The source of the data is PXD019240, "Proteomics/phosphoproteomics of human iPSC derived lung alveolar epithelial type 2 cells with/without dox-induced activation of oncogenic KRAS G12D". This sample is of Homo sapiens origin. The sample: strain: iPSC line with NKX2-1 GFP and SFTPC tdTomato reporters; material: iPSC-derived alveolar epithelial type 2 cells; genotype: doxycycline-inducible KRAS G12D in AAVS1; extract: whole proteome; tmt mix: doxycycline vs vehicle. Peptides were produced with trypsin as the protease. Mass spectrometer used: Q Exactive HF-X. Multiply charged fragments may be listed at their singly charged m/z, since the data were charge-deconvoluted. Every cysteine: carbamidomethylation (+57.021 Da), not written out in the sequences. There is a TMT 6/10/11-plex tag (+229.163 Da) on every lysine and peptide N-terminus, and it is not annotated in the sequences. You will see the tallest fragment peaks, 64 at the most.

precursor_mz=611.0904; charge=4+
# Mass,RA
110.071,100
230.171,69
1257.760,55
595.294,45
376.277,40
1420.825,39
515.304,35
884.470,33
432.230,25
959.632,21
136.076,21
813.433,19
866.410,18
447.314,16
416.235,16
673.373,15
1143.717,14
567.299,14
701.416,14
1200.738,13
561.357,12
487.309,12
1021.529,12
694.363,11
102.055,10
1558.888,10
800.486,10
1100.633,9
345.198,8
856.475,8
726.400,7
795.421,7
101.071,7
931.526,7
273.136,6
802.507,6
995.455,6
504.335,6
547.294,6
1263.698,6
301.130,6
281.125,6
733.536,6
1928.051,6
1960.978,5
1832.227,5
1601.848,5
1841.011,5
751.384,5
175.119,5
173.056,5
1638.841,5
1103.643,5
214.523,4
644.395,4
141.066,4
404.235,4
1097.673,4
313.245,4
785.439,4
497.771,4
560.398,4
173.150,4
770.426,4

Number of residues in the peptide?
The peptide is 18 residues long.

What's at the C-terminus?
Lysine, i.e. K.

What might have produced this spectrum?
GEVPGGSAHYGGPSPEKK [confident, 99%]

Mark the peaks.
{"imm H": 110.07, "intact tag": 230.17, "y8": 1257.76, "y1": 376.28, "y9": 1420.83, "b3": 515.30, "b8": 884.47, "y4": 959.63, "imm Y": 136.08, "b7": 813.43, "b2": 416.24, "y6": 1143.72, "y7": 1200.74, "a3": 487.31, "b9": 1021.53, "imm E": 102.06, "a8": 856.48, "b6": 726.40, "b7-H2O": 795.42, "int(HY-CO)": 273.14, "int(HY)": 301.13, "y2": 733.54, "a7": 785.44}

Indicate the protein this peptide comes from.
ATP-dependent DNA helicase Q5 (RECQL5, O94762), residues 714 to 731.

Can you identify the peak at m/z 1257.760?
The peak at m/z 1257.760 is assigned to y8, which represents the last 8 residues (GGPSPEKK), charge 1+.

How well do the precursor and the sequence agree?
The mass error is +0.2 ppm, as the calculated m/z is 611.0903.